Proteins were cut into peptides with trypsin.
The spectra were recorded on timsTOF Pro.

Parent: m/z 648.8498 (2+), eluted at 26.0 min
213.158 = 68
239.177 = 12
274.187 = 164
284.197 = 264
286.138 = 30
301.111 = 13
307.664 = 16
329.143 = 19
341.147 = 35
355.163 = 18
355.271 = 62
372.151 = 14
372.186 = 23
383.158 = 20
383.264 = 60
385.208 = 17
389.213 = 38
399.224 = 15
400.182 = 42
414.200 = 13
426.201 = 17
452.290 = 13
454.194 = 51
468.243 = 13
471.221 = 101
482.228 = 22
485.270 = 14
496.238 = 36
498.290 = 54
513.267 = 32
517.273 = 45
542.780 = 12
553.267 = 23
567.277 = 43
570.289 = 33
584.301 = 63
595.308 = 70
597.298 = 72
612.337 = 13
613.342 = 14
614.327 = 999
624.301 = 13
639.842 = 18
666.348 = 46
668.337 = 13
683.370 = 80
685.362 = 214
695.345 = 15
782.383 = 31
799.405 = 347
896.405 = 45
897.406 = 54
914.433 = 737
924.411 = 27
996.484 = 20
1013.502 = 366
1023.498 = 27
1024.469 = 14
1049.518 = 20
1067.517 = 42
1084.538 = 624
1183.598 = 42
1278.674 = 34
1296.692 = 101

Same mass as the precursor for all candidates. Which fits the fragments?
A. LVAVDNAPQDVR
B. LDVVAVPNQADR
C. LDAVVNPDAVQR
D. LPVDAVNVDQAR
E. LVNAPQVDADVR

LVAVDNAPQDVR (A). Matching b and y ions: 18 for A, 3 for B, 6 for C, 1 for D and 7 for E.

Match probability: 99%
Peak annotations: 614.327 is y5, 914.433 is y8, 1084.538 is y10, 1013.502 is y9, 799.405 is y7, 284.197 is b3, 685.362 is y6, 274.187 is y2, 1296.692 is precursor, 683.370 is b7, 597.298 is y5-NH3, 595.308 is b6-NH3, 213.158 is b2, 355.271 is a4, 383.264 is b4, 498.290 is b5, 897.406 is y8-NH3, 666.348 is b7-NH3, 517.273 is y4, 400.182 is AVDN internal, 1183.598 is y11, 1067.517 is y10-NH3, 389.213 is y3, 341.147 is PQD internal, 782.383 is y7-NH3, 286.138 is AVD internal, 1023.498 is b10, 372.186 is y3-NH3, 996.484 is y9-NH3, 329.143 is VDN internal, 639.842 is precursor-H2O++, 385.208 is VAVD internal, 301.111 is DNA internal, 668.337 is y6-NH3, 612.337 is b6, 542.780 is y10++